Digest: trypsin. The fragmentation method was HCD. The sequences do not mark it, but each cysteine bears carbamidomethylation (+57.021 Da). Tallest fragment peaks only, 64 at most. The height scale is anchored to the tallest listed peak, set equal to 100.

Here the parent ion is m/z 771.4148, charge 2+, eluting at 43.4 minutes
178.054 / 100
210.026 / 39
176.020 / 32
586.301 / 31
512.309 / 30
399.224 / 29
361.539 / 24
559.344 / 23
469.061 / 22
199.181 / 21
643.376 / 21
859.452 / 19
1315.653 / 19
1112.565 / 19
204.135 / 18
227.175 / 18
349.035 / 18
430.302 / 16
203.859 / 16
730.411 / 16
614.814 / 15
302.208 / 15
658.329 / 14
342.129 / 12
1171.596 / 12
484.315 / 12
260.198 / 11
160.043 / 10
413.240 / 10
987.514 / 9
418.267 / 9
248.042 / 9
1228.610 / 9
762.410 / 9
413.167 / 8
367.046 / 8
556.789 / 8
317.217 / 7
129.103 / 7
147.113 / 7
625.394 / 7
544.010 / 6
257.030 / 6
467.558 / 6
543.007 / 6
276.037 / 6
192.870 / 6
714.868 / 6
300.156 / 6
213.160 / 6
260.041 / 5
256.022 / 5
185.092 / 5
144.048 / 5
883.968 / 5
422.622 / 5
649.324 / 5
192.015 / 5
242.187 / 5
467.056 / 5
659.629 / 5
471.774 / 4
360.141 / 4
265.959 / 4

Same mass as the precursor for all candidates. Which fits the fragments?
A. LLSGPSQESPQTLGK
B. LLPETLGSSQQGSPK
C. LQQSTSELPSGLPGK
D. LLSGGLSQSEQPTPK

It's A: LLSGPSQESPQTLGK.

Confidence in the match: 99%
Annotation:
129.103	y1-H2O
147.113	y1
199.181	a2
204.135	y2
227.175	b2
317.217	y3
418.267	y4
586.301	y11++
614.814	y12++
643.376	y6
649.324	y13-H2O++
658.329	y13++
714.868	y14++
730.411	y7
762.410	p-H2O++
859.452	y8
987.514	y9
1171.596	y11
1228.610	y12
1315.653	y13